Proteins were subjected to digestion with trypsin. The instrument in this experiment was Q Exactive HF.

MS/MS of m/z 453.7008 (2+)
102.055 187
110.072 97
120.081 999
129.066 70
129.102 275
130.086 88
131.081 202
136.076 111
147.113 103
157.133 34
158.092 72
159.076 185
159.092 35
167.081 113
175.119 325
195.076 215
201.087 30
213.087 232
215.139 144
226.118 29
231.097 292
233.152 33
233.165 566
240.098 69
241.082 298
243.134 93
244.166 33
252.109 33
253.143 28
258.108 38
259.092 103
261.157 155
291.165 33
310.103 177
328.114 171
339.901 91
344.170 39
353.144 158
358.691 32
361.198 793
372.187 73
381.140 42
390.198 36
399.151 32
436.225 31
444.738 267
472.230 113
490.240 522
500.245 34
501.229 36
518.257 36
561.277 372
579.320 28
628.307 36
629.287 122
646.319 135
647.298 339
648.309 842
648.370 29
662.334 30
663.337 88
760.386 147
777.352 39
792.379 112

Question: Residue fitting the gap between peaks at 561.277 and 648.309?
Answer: Subtraction gives 87.032, which matches the residue mass of serine (S) (87.032).

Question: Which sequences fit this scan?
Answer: EESAEWR (0.99)

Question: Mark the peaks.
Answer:
- 102.055: a1
- 131.081: int(SA-CO)
- 158.092: y1-NH3
- 159.076: int(SA)
- 159.092: imm W
- 175.119: y1
- 201.087: int(AE)
- 231.097: a2
- 241.082: b2-H2O
- 259.092: b2
- 328.114: b3-H2O
- 344.170: y2-NH3
- 361.198: y2
- 399.151: b4-H2O
- 472.230: y3-H2O
- 490.240: y3
- 561.277: y4
- 648.309: y5
- 777.352: y6

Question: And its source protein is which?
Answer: Cytospin-A (Specc1l, Q2KN98), residues 742 to 748.

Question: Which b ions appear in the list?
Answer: b2.

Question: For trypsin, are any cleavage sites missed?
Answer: It has none.

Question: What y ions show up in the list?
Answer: y1, y2, y3, y4, y5 and y6.